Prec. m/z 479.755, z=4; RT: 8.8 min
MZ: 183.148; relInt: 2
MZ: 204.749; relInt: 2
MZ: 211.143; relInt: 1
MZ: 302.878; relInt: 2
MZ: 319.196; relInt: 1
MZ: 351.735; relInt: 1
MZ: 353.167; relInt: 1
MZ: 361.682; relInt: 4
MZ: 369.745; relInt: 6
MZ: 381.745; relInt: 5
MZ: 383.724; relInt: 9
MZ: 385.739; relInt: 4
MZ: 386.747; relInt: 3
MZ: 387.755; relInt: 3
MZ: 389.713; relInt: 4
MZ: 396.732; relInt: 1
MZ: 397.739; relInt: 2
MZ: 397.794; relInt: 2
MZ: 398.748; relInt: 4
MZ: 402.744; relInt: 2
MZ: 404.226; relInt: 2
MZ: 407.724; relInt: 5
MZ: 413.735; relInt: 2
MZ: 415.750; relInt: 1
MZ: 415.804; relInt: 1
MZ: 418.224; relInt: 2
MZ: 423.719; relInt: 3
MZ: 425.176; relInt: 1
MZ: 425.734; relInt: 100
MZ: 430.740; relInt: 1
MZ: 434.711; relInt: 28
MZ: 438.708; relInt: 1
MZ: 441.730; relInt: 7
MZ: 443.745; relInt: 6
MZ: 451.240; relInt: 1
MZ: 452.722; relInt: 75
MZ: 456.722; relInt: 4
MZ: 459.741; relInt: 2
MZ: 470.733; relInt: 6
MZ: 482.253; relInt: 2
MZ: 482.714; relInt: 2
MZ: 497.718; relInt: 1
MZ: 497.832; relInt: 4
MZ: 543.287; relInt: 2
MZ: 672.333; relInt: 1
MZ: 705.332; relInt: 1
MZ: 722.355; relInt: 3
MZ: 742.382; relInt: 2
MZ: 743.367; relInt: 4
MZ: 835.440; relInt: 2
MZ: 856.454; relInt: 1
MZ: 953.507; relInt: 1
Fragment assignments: 319.196 [y3 +ATK] | 543.287 [y5 +SH] | 672.333 [y6 +Q(+0.98)] | 743.367 [y7 +A] | 856.454 [y8 +L] | 953.507 [y9 +P] | 451.240 [b4] | 722.355 [b7 +AAE] | 361.682 [b7(2+)] | 835.440 [b8 +I] | 418.224 [b8(2+)] | 482.253 [b9(2+) +Q] | 705.332 [b7-NH3] | 353.167 [b7-NH3(2+)]
What it could be:
1) KGQHAAEIQPLAQ(+0.98)SHATK (0.90)
Formula: C82H134N26O27 | Monoisotopic mass: 1914.9912 Da | Matched intensity: 8% | Backbone bonds with an ion: 9 of 17 | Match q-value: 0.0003 | Species: Mus musculus | Measured neutral mass: 1914.991 Da | Stretches of unproven order: K1-H4, A5-E7, S14-H15, A16-K18

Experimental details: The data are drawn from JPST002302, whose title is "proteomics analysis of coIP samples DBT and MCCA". The sample was obtained from Mus musculus. Experimental condition: treatment: anti-MCCA antibody pull-down. Cleavage enzyme: trypsin. Measured on Q Exactive (HCD).